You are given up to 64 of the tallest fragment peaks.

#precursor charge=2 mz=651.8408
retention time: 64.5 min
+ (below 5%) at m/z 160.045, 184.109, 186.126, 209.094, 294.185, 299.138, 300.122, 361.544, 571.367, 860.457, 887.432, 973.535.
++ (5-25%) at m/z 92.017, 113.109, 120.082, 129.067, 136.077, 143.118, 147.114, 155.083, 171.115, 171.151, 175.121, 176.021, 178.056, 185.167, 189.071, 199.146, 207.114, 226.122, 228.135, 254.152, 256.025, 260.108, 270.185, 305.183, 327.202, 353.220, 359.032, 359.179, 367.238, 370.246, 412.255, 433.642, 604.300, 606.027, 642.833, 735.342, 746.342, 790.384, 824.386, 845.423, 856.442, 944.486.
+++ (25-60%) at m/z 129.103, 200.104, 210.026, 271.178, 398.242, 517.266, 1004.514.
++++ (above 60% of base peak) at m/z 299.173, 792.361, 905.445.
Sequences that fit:
1. AGAVVIGMSPDSAK (prob. 99%)
Modified residues: none | Theoretical neutral mass: 1301.6649 Da | Error: +1.6 ppm | Matched intensity: 70% | Backbone bonds with an ion: 10 of 13 | Precursor neutral mass: 1301.667 Da | Stretches of unproven order: A1-G2, P10-D11, S12-A13
Interpreted peaks: 792.361 y8 | 905.445 y9 | 299.173 b4 | 200.104 b3 | 1004.514 y10 | 271.178 a4 | 517.266 y5 | 398.242 b5 | 129.103 y1-H2O | 604.300 y6 | 370.246 a5 | 228.135 internal GAV | 735.342 y7 | 305.183 y3 | 327.202 internal GAVV | 143.118 internal AV-CO | 199.146 internal VV | 129.067 b2 | 642.833 p-H2O(2+) | 147.114 y1 | 171.151 internal VV-CO | 189.071 internal GM | 171.115 internal AV | 270.185 internal AVV | 887.432 y9-H2O | 300.122 internal SPD

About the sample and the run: The peptides come from proteins digested with trypsin. Data acquired on Q Exactive.